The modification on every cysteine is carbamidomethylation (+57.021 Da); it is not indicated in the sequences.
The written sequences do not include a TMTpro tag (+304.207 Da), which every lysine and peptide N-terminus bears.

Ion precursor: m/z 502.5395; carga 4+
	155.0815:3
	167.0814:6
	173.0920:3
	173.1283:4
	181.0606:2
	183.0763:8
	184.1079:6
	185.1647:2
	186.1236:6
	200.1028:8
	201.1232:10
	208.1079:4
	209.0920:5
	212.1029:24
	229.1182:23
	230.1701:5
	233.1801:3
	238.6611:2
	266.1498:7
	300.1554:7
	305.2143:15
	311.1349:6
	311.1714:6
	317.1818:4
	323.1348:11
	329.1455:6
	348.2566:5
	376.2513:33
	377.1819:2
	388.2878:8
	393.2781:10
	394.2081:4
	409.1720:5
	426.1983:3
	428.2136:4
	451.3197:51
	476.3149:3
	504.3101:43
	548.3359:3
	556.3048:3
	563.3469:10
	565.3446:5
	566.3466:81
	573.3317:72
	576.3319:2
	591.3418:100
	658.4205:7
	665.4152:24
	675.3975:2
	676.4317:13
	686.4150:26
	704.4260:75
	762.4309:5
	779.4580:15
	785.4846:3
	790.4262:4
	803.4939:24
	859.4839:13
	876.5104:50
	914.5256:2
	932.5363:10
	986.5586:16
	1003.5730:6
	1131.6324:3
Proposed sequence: AQSLVEAQPNVDK (confidence 0.99)
Protein: 2-oxoglutarate dehydrogenase complex component E1 (Ogdh, Q5XI78)
Position in protein: 110-122
Order taken from the database: none
Peak labels: 173.1283 (int(SL-CO)); 184.1079 (int(PN-CO)); 200.1028 (int(AQ)); 201.1232 (int(SL)); 212.1029 (int(PN)); 229.1182 (int(VE)); 300.1554 (int(VEA)); 305.2143 (tag ion); 311.1349 (int(EAQ-H2O)); 311.1714 (int(PNV)); 329.1455 (int(EAQ)); 348.2566 (a1); 376.2513 (b1); 426.1983 (int(EAQP)); 428.2136 (int(VEAQ)); 451.3197 (y1); 476.3149 (a2); 504.3101 (b2); 548.3359 (y2-H2O); 563.3469 (a3); 566.3466 (y2); 573.3317 (b3-H2O); 591.3418 (b3); 665.4152 (y3); 676.4317 (a4); 686.4150 (b4-H2O); 704.4260 (b4); 762.4309 (y4-NH3); 779.4580 (y4); 785.4846 (b5-H2O); 803.4939 (b5); 859.4839 (y5-NH3); 876.5104 (y5); 914.5256 (b6-H2O); 932.5363 (b6); 1003.5730 (b7); 1131.6324 (b8)

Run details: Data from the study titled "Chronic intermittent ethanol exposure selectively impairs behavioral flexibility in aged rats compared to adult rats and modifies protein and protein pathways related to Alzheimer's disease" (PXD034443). This one is from Rattus norvegicus. The sample: material: hippocampus; time: young adult (8 weeks old at start); tmt mix: ethanol gavage and water gavage rats; fraction: 23. Protease: trypsin. The mass spectrometer used for acquisition was Q Exactive HF.